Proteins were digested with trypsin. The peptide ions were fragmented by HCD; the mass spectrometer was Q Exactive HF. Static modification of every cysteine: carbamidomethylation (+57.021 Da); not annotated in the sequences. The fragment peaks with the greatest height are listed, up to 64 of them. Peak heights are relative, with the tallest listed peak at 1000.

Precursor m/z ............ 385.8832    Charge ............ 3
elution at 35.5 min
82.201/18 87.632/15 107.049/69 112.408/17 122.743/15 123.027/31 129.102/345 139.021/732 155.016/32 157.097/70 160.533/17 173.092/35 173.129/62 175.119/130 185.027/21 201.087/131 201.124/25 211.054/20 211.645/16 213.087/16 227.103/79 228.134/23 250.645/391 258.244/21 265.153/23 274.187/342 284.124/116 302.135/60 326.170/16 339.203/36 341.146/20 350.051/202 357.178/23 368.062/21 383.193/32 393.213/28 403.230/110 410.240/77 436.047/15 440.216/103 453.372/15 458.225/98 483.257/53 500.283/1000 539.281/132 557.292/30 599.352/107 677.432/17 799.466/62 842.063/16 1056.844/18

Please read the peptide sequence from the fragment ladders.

Taking the precursor at m/z 385.8832 with its charge of 3+, we get a neutral mass of 1154.628 Da.

y ladder as read from the C-terminus, with water plus a proton (19.018) as the base:
y1 175.119: +156.101 = R
y2 274.187: +99.068 = V
y3 403.230: +129.043 = E
y4 500.283: +97.053 = P
y5 599.352: +99.069 = V
y7 799.466: +200.114 = possibly L/I + S, or T + V (order not shown)
Step from the last y ion to MH+: 356.17 = a gap (residues unknown)

Take a proton (1.007) as the start and read the b series from the N-terminus:
b(n) 157.097: +156.090 = possibly R, or G + V (order not shown)
b(n) 228.134: +71.037 = A
b(n) 357.178: +129.044 = E
b(n) 458.225: +101.047 = T
b(n) 557.292: +99.067 = V

That gives (156.090 Da)AETVVPEVR; these steps do not settle the rest.

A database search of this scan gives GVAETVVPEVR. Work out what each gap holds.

GV accounts for the 156.090 gap (calc. 156.090).
Its calculated mass is 1154.630 Da, and the precursor gives 1154.628.

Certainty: high, 99%
Ion assignments:
  129.10 a2
  157.10 b2
  173.09 AE-28 internal
  173.13 TV-28 internal
  175.12 y1
  201.09 AE internal
  201.12 TV internal
  227.10 PE internal
  228.13 b3
  250.65 y4(2+)
  274.19 y2
  284.12 AET-18 internal
  302.14 AET internal
  326.17 VPE internal
  357.18 b4
  403.23 y3
  440.22 b5-18
  458.23 b5
  483.26 y4-17
  500.28 y4
  539.28 b6-18
  557.29 b6
  599.35 y5
  799.47 y7